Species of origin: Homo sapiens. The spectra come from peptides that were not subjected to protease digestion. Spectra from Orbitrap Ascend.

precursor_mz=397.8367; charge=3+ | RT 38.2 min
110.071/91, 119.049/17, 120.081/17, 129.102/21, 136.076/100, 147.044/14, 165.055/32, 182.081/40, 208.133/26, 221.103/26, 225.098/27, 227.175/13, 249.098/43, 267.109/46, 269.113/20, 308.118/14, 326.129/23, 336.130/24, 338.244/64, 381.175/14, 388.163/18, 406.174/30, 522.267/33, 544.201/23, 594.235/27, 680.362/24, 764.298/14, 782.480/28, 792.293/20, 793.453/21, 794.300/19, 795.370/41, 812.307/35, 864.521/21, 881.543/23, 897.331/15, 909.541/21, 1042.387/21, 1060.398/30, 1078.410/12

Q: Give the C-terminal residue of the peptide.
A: Residue: tyrosine (Y).

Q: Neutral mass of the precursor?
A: Applying (m/z − 1.00728) × 3 yields 1190.488 Da.

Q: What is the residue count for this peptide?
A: 10 residues.

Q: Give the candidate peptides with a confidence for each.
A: LEHSMGMHSY (very high, 99%)

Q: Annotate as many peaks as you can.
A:
- 136.076: imm Y
- 110.071: imm H
- 182.081: y1
- 812.307: y7
- 406.174: y3
- 1060.398: y9-H2O
- 594.235: y5
- 326.129: internal-GMH
- 269.113: y2
- 794.300: y7-H2O
- 388.163: y3-H2O
- 1078.410: y9

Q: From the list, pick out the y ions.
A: y1, y2, y3, y5, y7 and y9.

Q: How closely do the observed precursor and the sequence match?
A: Calculated m/z 397.8356 implies an error of +2.9 ppm.